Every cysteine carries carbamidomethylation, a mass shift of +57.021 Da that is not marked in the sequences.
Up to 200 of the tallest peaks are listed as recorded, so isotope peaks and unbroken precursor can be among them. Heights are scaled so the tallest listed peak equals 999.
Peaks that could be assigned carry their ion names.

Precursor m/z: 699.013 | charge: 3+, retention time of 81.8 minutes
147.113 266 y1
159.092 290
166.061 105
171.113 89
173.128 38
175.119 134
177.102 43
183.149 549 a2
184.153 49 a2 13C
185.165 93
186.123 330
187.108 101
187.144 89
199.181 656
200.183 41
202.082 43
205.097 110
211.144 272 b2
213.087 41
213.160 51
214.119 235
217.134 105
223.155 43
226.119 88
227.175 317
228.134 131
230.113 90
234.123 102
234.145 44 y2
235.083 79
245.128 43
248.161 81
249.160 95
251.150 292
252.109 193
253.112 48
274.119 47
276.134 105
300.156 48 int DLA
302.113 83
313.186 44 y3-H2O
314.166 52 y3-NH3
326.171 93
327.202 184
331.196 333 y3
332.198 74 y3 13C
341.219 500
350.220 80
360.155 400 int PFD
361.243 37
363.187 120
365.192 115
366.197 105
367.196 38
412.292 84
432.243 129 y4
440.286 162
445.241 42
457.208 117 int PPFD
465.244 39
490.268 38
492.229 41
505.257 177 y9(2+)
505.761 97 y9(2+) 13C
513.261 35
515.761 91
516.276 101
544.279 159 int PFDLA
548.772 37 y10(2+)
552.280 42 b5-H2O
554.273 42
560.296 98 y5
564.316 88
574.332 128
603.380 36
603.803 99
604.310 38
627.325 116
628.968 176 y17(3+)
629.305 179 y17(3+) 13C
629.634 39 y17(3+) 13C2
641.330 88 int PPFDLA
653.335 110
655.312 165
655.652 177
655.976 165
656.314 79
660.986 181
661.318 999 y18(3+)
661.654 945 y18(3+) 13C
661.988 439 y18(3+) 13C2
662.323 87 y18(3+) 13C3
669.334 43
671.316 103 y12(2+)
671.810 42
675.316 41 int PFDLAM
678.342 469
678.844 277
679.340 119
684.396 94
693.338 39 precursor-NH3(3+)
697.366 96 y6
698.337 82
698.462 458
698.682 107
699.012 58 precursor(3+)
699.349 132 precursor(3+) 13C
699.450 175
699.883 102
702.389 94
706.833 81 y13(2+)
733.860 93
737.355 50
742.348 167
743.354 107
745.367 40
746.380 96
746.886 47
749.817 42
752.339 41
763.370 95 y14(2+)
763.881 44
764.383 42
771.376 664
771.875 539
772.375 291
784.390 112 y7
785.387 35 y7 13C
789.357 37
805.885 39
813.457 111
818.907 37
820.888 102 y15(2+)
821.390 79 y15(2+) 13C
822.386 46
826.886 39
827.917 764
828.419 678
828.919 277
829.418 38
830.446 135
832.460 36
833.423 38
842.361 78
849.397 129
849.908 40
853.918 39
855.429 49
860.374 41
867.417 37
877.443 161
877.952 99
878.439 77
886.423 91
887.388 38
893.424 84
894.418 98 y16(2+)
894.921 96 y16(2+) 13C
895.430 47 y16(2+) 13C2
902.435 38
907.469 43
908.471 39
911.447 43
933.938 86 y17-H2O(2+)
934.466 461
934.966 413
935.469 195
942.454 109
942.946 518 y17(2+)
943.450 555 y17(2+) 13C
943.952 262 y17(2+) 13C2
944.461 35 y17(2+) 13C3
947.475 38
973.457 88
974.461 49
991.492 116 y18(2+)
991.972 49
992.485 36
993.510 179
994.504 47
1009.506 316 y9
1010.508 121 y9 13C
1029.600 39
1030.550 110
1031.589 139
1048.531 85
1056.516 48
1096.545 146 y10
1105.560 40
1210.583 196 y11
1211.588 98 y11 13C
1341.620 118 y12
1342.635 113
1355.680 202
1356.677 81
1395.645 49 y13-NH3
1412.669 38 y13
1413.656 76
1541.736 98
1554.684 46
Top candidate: LPPFDLAMNSPQSHQTPSK
Estimated confidence: 99%
Molecular formula: C92H143N25O29S
Intensity explained: 35%
Bonds covered: 17 of 18
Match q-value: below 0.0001
From protein: Eukaryotic translation initiation factor 4E nuclear import factor 1 (NEMVEDRAFT_v1g248360, A7T0K1)
Residues: 750-768
Taxon: Nematostella vectensis
Neutral mass: 2094.017 Da
Stretches of unproven order: P11-Q12

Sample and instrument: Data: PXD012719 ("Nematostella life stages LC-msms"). Material from Nematostella vectensis was analysed. Proteins were proteolysed with trypsin. MS/MS on Q Exactive, fragmentation by HCD.